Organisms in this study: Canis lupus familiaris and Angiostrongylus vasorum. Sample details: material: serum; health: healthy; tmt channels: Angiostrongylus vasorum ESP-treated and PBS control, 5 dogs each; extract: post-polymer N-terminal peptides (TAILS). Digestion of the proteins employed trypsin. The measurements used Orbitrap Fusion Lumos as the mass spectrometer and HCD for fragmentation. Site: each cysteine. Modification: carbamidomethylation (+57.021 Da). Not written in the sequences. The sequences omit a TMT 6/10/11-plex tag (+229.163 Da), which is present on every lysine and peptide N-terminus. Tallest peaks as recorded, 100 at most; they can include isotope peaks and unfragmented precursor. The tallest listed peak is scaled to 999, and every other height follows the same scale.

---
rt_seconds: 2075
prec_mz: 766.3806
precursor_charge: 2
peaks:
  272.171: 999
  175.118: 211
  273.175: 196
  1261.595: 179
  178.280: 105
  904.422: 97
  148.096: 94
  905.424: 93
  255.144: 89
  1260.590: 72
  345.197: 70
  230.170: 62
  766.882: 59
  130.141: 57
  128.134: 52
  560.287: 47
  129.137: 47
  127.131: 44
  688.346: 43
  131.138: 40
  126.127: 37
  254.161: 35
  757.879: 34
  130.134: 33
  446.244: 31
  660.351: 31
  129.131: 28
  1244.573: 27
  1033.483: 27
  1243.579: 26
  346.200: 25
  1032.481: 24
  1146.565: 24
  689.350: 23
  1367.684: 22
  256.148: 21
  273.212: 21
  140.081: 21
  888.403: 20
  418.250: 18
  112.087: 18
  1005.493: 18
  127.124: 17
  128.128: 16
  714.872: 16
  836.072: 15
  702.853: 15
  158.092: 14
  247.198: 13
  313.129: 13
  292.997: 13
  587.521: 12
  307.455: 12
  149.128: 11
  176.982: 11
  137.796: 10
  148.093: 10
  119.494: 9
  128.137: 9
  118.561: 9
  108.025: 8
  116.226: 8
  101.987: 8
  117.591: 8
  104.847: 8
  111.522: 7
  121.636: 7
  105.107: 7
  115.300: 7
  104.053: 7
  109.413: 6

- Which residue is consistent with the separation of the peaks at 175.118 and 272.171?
  For a gap of 97.053, the match is proline (P), with residue mass 97.053.

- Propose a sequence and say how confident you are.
  DTNQTDQIDPR
ID confidence: 99%

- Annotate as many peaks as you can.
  {"112.087": "R-NH3 immonium", "126.127": "reporter ion", "127.124": "reporter ion", "127.131": "reporter ion", "128.128": "reporter ion", "128.134": "reporter ion", "128.137": "reporter ion", "129.131": "reporter ion", "129.137": "reporter ion", "130.134": "reporter ion", "130.141": "reporter ion", "131.138": "reporter ion", "158.092": "y1-NH3+", "175.118": "y1+", "230.170": "tag ion", "254.161": "y2-H2O+", "255.144": "y2-NH3+", "256.148": "y2-NH3+ isotope", "272.171": "y2+", "273.175": "y2+ isotope", "345.197": "b1+", "346.200": "b1+ isotope", "418.250": "a2+", "446.244": "b2+", "560.287": "b3+", "660.351": "a4+", "688.346": "b4+", "689.350": "b4+ isotope", "904.422": "b6+", "905.424": "b6+ isotope", "1032.481": "b7+", "1033.483": "b7+ isotope", "1260.590": "b9+"}

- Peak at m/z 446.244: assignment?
  m/z 446.244 is due to b2+, that is, the first 2 residues (DT), charge 1+.

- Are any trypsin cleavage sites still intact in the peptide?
  No.

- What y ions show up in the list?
  y1 and y2.